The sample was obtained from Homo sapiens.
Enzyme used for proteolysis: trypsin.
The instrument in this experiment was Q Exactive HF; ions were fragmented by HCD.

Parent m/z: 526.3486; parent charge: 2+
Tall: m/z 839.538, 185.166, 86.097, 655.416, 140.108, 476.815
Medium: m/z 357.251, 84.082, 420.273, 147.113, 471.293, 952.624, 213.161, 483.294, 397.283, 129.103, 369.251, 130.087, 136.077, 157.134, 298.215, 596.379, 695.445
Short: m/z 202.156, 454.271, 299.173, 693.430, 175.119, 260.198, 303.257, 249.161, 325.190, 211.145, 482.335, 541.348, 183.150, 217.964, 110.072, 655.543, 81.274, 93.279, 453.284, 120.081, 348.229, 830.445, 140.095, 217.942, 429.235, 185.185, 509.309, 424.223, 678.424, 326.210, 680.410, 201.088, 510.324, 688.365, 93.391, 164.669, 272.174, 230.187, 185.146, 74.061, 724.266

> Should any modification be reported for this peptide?
Yes, the peptide bears propionylation on K3 and propionylation on K4.

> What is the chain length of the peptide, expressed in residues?
Its length is 8 residues.

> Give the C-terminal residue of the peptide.
Lysine (K)

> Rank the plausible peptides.
* VLK[+56.0262]K[+56.0262]NPLK (prob. 90%)

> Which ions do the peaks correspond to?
{"839.538": "y6", "185.166": "a2", "86.097": "immonium L/I", "655.416": "y5", "476.815": "y7^2+", "357.251": "y3", "84.082": "immonium K-NH3", "420.273": "y6^2+", "147.113": "y1", "471.293": "y4", "952.624": "y7", "213.161": "b2", "483.294": "int. K[+56.0262]K[+56.0262]N", "397.283": "b3", "129.103": "y1-H2O", "369.251": "int. K[+56.0262]K[+56.0262]", "130.087": "y1-NH3", "298.215": "int. LK[+56.0262]", "596.379": "int. LK[+56.0262]K[+56.0262]N", "695.445": "b5", "454.271": "y4-NH3", "299.173": "int. K[+56.0262]N", "260.198": "y2", "325.190": "int. NPL", "211.145": "int. PL", "482.335": "int. LK[+56.0262]K[+56.0262]", "183.150": "int. PL-CO", "453.284": "y4-H2O", "348.229": "b5^2+", "509.309": "int. K[+56.0262]NPL", "678.424": "b5-NH3"}